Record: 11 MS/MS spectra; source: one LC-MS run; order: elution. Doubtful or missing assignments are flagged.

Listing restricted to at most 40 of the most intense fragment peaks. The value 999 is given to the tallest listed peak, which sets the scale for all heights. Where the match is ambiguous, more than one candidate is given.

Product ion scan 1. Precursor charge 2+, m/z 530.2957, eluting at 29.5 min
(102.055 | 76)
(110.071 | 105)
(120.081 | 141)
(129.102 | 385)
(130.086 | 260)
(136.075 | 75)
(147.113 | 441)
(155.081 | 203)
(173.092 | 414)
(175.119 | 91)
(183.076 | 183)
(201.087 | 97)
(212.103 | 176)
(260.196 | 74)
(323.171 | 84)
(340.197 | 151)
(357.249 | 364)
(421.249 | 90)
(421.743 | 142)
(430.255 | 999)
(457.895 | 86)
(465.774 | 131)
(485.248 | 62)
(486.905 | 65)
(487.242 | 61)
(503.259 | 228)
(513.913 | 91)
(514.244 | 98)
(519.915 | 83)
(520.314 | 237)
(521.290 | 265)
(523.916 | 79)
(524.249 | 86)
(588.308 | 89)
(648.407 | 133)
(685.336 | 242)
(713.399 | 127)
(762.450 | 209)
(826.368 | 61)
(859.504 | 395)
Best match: EAPNKYPLK
Confidence: 99%
Interpreted peaks:
* 102.06 = a1+
* 129.10 = y1-H2O+
* 130.09 = y1-NH3+
* 136.08 = immonium Y
* 147.11 = y1+
* 173.09 = a2+
* 183.08 = b2-H2O+
* 201.09 = b2+
* 212.10 = internal-PN
* 260.20 = y2+
* 340.20 = internal-PNK
* 357.25 = y3+
* 421.74 = y7-NH3++
* 430.26 = y7++
* 465.77 = y8++
* 503.26 = internal-PNKY
* 520.31 = y4+
* 521.29 = prec-H2O++
* 648.41 = y5+
* 685.34 = b6-H2O+
* 713.40 = internal-PNKYPL
* 762.45 = y6+
* 859.50 = y7+

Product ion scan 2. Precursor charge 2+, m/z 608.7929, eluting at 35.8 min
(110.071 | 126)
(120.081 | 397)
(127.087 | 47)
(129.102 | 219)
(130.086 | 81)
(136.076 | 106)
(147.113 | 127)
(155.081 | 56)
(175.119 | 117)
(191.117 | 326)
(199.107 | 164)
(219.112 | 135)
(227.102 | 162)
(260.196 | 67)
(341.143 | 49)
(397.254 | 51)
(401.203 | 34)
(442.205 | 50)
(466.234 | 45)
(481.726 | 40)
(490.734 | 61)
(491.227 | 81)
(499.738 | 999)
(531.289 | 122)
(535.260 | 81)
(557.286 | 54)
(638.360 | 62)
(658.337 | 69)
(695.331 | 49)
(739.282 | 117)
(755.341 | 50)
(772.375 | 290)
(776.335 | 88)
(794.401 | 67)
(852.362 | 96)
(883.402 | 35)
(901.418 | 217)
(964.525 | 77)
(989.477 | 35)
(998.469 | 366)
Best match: FAPENTC(+57.02)HLK
Confidence: 99%
Interpreted peaks:
* 110.07 = immonium H
* 120.08 = immonium F
* 129.10 = y1-H2O+
* 130.09 = y1-NH3+
* 147.11 = y1+
* 191.12 = a2+
* 199.11 = internal-PE-CO
* 219.11 = b2+
* 227.10 = internal-PE
* 260.20 = y2+
* 341.14 = internal-PEN
* 397.25 = y3+
* 442.21 = y7-H2O++
* 490.73 = y8-H2O++
* 491.23 = y8-NH3++
* 499.74 = y8++
* 535.26 = y9++
* 557.29 = y4+
* 658.34 = y5+
* 739.28 = internal-PENTC(+57.02)H
* 772.38 = y6+
* 883.40 = y7-H2O+
* 901.42 = y7+
* 998.47 = y8+

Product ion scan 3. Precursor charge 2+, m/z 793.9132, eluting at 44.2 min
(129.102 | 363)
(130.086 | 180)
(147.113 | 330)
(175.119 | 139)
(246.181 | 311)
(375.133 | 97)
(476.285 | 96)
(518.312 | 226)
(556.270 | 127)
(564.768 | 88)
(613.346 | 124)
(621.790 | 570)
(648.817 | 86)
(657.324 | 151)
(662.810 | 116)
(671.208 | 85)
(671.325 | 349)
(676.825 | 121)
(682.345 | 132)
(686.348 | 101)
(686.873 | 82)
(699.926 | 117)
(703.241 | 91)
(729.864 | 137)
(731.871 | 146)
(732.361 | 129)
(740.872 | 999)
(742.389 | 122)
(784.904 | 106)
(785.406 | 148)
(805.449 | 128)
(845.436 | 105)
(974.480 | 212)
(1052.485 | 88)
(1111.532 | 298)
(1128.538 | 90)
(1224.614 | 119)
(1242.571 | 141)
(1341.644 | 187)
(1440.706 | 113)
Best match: KSFLHEQEENVVK
Confidence: 99%
Interpreted peaks:
* 129.10 = y1-H2O+
* 130.09 = y1-NH3+
* 147.11 = y1+
* 246.18 = y2+
* 476.29 = b4+
* 556.27 = y9++
* 564.77 = b9++
* 613.35 = b5+
* 621.79 = b10++
* 662.81 = b11-NH3++
* 671.33 = b11++
* 686.35 = y11++
* 729.86 = y12++
* 742.39 = b6+
* 784.90 = prec-H2O++
* 785.41 = prec-NH3++
* 845.44 = y7+
* 974.48 = y8+
* 1111.53 = y9+
* 1128.54 = b9+
* 1224.61 = y10+
* 1242.57 = b10+
* 1341.64 = b11+
* 1440.71 = b12+

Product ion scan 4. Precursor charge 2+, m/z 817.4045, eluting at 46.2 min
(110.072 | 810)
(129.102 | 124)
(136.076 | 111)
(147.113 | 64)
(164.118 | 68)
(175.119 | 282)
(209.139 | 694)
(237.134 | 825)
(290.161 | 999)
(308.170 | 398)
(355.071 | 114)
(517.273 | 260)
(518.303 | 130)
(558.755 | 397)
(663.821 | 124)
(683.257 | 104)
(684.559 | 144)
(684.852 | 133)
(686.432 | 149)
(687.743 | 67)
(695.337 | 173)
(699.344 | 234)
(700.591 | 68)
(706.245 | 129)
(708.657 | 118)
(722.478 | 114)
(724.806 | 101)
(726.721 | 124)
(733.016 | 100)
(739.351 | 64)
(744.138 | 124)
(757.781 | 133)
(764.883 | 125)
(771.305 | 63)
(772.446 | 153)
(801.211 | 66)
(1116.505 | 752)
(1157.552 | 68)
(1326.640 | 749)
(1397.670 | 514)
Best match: HVAPIPSHYDVQDR
Confidence: 90%
Interpreted peaks:
* 110.07 = immonium H
* 136.08 = immonium Y
* 175.12 = y1+
* 209.14 = a2+
* 237.13 = b2+
* 290.16 = b3-H2O+
* 308.17 = b3+
* 517.27 = y4+
* 518.30 = b5+
* 558.76 = y9++
* 663.82 = y11++
* 699.34 = y12++
* 1116.51 = y9+
* 1326.64 = y11+
* 1397.67 = y12+

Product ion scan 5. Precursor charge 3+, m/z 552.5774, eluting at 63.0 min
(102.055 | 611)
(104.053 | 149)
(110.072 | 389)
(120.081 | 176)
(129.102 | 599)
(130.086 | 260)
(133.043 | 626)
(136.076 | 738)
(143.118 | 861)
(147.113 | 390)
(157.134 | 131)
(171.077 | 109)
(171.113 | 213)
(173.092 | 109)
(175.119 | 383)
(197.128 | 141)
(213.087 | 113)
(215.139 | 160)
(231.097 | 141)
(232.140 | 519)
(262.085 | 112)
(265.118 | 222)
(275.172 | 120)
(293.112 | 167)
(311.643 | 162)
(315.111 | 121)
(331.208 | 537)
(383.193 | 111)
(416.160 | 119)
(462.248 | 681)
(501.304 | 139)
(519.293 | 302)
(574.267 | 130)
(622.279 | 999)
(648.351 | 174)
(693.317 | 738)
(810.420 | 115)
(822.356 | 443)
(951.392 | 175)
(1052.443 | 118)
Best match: GIC(+57.02)TATTEEAC(+57.02)MVGR
Confidence: 99%
Interpreted peaks:
* 102.06 = immonium E
* 104.05 = immonium M
* 133.04 = immonium C(cam)
* 143.12 = a2+
* 171.11 = b2+
* 173.09 = internal-TA
* 175.12 = y1+
* 213.09 = internal-TE-H2O
* 231.10 = internal-TE
* 232.14 = y2+
* 262.09 = internal-C(+57.02)T
* 311.64 = y5++
* 331.21 = y3+
* 462.25 = y4+
* 622.28 = y5+
* 693.32 = y6+
* 822.36 = y7+
* 951.39 = y8+
* 1052.44 = y9+

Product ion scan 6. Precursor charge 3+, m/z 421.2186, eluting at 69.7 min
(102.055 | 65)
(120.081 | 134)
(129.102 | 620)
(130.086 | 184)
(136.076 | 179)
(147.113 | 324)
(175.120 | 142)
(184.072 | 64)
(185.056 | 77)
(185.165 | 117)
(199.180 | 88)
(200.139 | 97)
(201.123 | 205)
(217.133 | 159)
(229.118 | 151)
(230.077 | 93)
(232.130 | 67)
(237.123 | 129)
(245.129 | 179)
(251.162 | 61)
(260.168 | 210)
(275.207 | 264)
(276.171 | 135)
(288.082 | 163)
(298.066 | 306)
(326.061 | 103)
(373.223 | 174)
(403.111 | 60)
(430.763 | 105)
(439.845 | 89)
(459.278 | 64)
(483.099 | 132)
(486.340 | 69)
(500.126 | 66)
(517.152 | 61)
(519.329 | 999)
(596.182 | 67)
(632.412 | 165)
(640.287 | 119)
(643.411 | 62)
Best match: NDN(+0.98)GDLLPFKK
Confidence: 98%
Interpreted peaks:
* 120.08 = immonium F
* 129.10 = y1-H2O+
* 130.09 = y1-NH3+
* 147.11 = y1+
* 201.12 = internal-DL-CO
* 217.13 = internal-PF-CO
* 229.12 = internal-DL
* 230.08 = b2+
* 245.13 = internal-PF
* 260.17 = y4++
* 275.21 = y2+
* 276.17 = internal-FK
* 288.08 = internal-DN(+0.98)G
* 373.22 = internal-PFK
* 403.11 = internal-DN(+0.98)GD
* 430.76 = y7++
* 459.28 = y8++
* 500.13 = b5-NH3+
* 517.15 = b5+
* 519.33 = y4+
* 632.41 = y5+

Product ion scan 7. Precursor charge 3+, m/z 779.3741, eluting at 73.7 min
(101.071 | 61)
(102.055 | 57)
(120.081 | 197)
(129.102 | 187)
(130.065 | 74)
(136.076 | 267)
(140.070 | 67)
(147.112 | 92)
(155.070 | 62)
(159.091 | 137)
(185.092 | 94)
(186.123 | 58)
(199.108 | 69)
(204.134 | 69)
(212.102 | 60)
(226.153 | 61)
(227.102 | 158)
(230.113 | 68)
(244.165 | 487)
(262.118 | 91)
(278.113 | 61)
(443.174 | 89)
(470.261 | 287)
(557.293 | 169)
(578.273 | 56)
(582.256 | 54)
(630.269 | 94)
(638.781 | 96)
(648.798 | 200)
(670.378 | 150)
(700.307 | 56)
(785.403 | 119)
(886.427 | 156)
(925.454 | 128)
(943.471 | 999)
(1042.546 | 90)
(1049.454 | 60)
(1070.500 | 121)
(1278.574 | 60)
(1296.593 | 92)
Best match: QTETKWEYNNVGTDLSPEPK
Confidence: 90%
Interpreted peaks:
* 101.07 = a1+
* 102.06 = immonium E
* 129.10 = y1-H2O+
* 136.08 = immonium Y
* 147.11 = y1+
* 159.09 = immonium W
* 185.09 = internal-SP
* 199.11 = internal-PE-CO
* 212.10 = b2-H2O+
* 226.15 = y2-H2O+
* 227.10 = internal-PE
* 230.11 = b2+
* 244.17 = y2+
* 278.11 = internal-YN
* 443.17 = b4-NH3+
* 470.26 = y4+
* 557.29 = y5+
* 582.26 = b9-NH3++
* 638.78 = b10-H2O++
* 670.38 = y6+
* 785.40 = y7+
* 925.45 = y9-H2O+
* 943.47 = y9+
* 1042.55 = y10+
* 1049.45 = b8-NH3+

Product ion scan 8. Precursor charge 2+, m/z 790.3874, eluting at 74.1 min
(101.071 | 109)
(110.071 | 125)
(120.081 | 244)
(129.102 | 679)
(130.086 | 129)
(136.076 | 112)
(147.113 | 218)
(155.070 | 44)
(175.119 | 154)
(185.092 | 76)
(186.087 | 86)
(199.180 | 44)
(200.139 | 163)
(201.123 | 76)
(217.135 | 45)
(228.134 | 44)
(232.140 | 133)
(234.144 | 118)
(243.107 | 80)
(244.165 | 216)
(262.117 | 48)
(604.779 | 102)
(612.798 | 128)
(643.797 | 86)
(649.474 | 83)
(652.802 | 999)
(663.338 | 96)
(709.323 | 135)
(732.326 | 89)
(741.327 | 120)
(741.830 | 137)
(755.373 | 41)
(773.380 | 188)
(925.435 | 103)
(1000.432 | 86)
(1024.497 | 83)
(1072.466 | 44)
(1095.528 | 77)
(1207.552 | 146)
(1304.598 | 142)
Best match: KFPPDDEFVEAASK
Confidence: 90%
Interpreted peaks:
* 120.08 = immonium F
* 129.10 = y1-H2O+
* 130.09 = y1-NH3+
* 147.11 = y1+
* 234.14 = y2+
* 643.80 = y12-H2O++
* 652.80 = y12++
* 1207.55 = y11+
* 1304.60 = y12+

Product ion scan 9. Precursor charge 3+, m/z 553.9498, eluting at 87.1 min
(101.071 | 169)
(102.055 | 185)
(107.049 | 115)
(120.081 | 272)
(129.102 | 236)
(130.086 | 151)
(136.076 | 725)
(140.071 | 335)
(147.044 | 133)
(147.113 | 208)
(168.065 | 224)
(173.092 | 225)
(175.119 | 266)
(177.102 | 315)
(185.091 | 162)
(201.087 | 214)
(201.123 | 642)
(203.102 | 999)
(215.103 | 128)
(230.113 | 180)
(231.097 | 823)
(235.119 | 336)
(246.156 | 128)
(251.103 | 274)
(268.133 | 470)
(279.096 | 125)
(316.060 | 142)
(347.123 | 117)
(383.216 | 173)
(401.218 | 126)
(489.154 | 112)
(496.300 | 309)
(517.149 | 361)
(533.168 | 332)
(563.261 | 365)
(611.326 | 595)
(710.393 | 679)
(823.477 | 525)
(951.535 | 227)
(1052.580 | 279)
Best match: TEVN(+0.98)YTQLVDLHAR
Confidence: 99%
Interpreted peaks:
* 101.07 = immonium Q
* 102.06 = immonium E
* 136.08 = immonium Y
* 175.12 = y1+
* 203.10 = a2+
* 215.10 = internal-VN(+0.98)
* 230.11 = internal-TQ
* 231.10 = b2+
* 246.16 = y2+
* 251.10 = internal-N(+0.98)Y-CO
* 279.10 = internal-N(+0.98)Y
* 383.22 = y3+
* 496.30 = y4+
* 611.33 = y5+
* 710.39 = y6+
* 823.48 = y7+
* 951.54 = y8+
* 1052.58 = y9+

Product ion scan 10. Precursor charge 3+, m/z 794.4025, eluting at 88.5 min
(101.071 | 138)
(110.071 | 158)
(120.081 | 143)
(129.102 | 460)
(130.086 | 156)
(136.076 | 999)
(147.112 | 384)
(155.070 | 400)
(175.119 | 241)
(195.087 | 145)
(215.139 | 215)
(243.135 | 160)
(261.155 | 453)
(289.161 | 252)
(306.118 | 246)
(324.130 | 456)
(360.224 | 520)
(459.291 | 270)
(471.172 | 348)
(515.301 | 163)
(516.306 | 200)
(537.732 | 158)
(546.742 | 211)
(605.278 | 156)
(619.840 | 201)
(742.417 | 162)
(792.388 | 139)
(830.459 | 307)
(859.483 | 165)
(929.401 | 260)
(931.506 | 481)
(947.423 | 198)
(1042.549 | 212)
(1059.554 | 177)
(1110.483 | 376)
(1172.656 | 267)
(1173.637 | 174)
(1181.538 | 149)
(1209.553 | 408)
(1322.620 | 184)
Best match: GRTQ(+0.98)GGSQSSYVLQTEELVVNK
Confidence: 50%
Close rivals: GRTQGGSQ(+0.98)SSYVLQTEELVVNK (40%)
These differ only in where the modification sits.
Interpreted peaks (best match):
* 101.07 = immonium Q
* 129.10 = y1-H2O+
* 130.09 = y1-NH3+
* 136.08 = immonium Y
* 147.11 = y1+
* 215.14 = internal-EL-CO
* 243.14 = internal-EL
* 261.16 = y2+
* 360.22 = y3+
* 459.29 = y4+
* 546.74 = b11-H2O++
* 605.28 = b12++
* 830.46 = y7+
* 929.40 = b10-H2O+
* 931.51 = y8+
* 947.42 = b10+
* 1042.55 = y9-NH3+
* 1059.55 = y9+
* 1110.48 = b11+
* 1172.66 = y10+
* 1209.55 = b12+
* 1322.62 = b13+

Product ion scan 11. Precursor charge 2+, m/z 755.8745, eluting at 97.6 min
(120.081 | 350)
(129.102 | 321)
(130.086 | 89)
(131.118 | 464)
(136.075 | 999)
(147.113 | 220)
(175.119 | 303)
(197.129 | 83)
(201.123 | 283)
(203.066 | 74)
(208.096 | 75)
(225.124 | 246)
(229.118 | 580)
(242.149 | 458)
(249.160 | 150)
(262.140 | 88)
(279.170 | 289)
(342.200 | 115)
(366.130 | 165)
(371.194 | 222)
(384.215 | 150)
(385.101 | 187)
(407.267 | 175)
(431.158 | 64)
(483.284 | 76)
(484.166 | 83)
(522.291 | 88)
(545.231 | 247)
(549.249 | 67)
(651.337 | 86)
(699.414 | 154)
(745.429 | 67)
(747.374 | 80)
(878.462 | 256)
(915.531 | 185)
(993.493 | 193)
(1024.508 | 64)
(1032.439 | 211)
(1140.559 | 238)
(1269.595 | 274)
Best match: LQEFDGAVEDFLK
Confidence: 99%
Interpreted peaks:
* 120.08 = immonium F
* 129.10 = y1-H2O+
* 130.09 = y1-NH3+
* 147.11 = y1+
* 225.12 = b2-NH3+
* 242.15 = b2+
* 371.19 = b3+
* 407.27 = y3+
* 522.29 = y4+
* 651.34 = y5+
* 747.37 = prec-NH3++
* 878.46 = y8+
* 993.49 = y9+
* 1140.56 = y10+
* 1269.60 = y11+

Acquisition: Species: Homo sapiens. Digestion of the proteins employed trypsin. Peptide fragmentation: HCD.